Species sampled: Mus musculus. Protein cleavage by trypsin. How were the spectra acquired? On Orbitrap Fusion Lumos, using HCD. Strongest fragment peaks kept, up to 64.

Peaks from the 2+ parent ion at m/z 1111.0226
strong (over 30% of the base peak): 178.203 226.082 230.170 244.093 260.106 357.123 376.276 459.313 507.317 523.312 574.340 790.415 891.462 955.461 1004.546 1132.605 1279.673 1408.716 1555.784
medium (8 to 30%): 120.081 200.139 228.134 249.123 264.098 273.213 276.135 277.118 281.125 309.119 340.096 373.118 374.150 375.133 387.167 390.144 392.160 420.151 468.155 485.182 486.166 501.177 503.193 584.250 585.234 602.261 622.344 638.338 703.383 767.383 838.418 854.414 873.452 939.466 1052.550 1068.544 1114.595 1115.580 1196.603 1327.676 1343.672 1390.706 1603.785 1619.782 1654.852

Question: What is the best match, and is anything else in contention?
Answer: {"ENMQVFEFQLTSEDM(ox)K(tmt)": "99%"}

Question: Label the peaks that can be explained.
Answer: y1 376.276; y2 523.312; y3 638.338; y4 767.383; y5 854.414; y6 955.461; y7 1068.544; y8 1196.603; y9 1343.672; y11 1619.782; b2 244.093; b3 375.133; b4 503.193; b5 602.261; y2-CH4SO 459.313; y3-CH4SO 574.340; y4-CH4SO 703.383; y5-CH4SO 790.415; y6-CH4SO 891.462; y7-CH4SO 1004.546; y8-CH4SO 1132.605; y9-CH4SO 1279.673; y10-CH4SO 1408.716; y11-CH4SO 1555.784; y12-CH4SO 1654.852; b2-H2O 226.082; b3-H2O 357.123; b4-H2O 485.182; b4-NH3 486.166; b5-H2O 584.250; b5-NH3 585.234; NMQ internal 374.150; imm. F 120.081; tag ion 230.170